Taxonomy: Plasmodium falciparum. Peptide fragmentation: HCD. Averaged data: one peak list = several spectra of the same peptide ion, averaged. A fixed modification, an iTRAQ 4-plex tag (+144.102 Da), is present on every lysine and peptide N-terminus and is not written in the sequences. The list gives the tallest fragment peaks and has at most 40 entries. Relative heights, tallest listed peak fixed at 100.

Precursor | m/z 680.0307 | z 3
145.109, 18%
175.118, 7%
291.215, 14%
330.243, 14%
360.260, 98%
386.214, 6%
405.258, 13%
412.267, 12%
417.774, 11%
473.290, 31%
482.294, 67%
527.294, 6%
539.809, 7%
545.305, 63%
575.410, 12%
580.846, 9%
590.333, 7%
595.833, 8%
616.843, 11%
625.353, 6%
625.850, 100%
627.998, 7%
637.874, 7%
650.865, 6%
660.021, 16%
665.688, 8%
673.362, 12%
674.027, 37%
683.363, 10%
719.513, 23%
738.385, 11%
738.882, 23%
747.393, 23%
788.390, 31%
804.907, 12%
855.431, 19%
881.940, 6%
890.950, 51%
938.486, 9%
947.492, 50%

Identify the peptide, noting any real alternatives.
LATDQDATDEDKKR
Reliability: 99%

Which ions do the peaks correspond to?
175.118: y1
719.513: y3
360.260: y3^2
417.774: y4^2
482.294: y5^2
539.809: y6^2
590.333: y7^2
625.850: y8^2
683.363: y9^2
747.393: y10^2
804.907: y11^2
855.431: y12^2
890.950: y13^2
545.305: b4
673.362: b5
788.390: b6
473.290: y5-H2O^2
616.843: y8-H2O^2
738.385: y10-H2O^2
738.882: y10-NH3^2
881.940: y13-H2O^2
412.267: b3-H2O
527.294: b4-H2O
674.027: precursor-H2O^3
145.109: cleaved tag

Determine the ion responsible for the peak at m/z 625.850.
The signal at m/z 625.850 corresponds to y8^2, namely the last 8 residues (ATDEDKKR), charge 2+.

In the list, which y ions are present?
y1, y3, y4, y5, y6, y7, y8, y9, y10, y11, y12 and y13.